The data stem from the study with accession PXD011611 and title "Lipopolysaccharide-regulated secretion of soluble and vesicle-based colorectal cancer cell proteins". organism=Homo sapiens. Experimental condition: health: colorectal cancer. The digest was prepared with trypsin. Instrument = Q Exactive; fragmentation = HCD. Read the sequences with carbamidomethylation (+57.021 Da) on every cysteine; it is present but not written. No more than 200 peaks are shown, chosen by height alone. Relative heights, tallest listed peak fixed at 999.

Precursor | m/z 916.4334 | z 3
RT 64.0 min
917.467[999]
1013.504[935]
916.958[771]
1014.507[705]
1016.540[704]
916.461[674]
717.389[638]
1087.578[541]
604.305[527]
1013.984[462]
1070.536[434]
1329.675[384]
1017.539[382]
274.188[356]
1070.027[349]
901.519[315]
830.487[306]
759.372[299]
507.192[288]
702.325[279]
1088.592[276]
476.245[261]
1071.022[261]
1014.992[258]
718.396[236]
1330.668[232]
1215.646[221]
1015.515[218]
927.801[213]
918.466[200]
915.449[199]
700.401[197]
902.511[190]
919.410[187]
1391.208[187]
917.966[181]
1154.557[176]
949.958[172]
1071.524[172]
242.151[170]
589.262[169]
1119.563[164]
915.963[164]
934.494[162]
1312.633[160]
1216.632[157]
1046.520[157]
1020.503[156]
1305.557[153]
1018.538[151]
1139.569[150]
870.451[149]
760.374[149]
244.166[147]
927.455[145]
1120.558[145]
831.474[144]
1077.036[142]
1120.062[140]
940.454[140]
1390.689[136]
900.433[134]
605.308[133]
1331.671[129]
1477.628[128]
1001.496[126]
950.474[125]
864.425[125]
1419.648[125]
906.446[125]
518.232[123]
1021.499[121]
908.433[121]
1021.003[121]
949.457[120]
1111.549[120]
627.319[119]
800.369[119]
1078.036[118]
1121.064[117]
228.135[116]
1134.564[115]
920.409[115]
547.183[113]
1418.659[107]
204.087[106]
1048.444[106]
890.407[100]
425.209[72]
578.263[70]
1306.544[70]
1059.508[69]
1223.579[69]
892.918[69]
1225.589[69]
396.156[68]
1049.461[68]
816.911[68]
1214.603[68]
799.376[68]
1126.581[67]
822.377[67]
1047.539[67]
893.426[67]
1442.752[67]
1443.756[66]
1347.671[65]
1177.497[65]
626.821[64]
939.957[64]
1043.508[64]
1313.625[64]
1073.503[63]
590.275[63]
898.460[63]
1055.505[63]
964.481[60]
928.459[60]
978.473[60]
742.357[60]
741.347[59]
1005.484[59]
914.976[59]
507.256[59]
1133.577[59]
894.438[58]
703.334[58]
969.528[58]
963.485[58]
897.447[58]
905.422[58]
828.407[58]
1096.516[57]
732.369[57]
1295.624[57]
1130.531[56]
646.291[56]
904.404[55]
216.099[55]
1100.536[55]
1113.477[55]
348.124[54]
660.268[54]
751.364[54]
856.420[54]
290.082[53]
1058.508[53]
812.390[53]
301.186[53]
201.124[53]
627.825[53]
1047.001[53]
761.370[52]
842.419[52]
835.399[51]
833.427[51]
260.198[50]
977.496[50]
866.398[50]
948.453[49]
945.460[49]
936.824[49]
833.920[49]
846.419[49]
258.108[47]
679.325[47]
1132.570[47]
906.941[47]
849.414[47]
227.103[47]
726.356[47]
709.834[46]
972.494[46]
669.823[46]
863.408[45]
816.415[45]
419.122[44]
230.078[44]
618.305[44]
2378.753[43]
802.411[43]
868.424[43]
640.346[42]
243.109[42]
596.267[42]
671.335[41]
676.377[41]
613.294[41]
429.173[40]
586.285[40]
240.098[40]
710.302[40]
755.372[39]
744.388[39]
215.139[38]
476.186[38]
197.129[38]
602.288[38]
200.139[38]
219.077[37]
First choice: LQM[+15.9949]EAGLCEEQLNQADALLQSDVR
Conf.: probable
Calculated mass: 2746.2902 Da
Precursor error: -4.3 ppm
Identified fragments: [(240.10, "int(EAG-H2O)"), (242.15, "b2+"), (258.11, "int(EAG)"), (274.19, "y2+"), (348.12, "int(M[+15.9949]EA)"), (419.12, "int(CEE)"), (429.17, "int(NQAD)"), (476.19, "int(QM[+15.9949]EA)"), (476.25, "y4+"), (518.23, "b4+"), (547.18, "int(CEEQ)"), (586.29, "y5-H2O+"), (589.26, "b5+"), (604.31, "y5+"), (605.31, "y5+ M+1"), (646.29, "b6+"), (717.39, "y6+"), (718.40, "y6+ M+1"), (741.35, "b7-H2O+"), (742.36, "b7-NH3+"), (759.37, "b7+"), (760.37, "b7+ M+1"), (830.49, "y7+"), (901.52, "y8+"), (906.45, "y16-NH3++"), (906.94, "y16-NH3++ M+1"), (919.41, "b8+"), (920.41, "b8+ M+1"), (1016.54, "y9+"), (1017.54, "y9+ M+1"), (1018.54, "y9+ M+2"), (1048.44, "b9+"), (1087.58, "y10+"), (1177.50, "b10+"), (1215.65, "y11+"), (1305.56, "b11+"), (1312.63, "y12-NH3+"), (1313.63, "y12-NH3+ M+1"), (1329.68, "y12+"), (1330.67, "y12+ M+1"), (1331.67, "y12+ M+2"), (1418.66, "b12+"), (1442.75, "y13+"), (1443.76, "y13+ M+1")]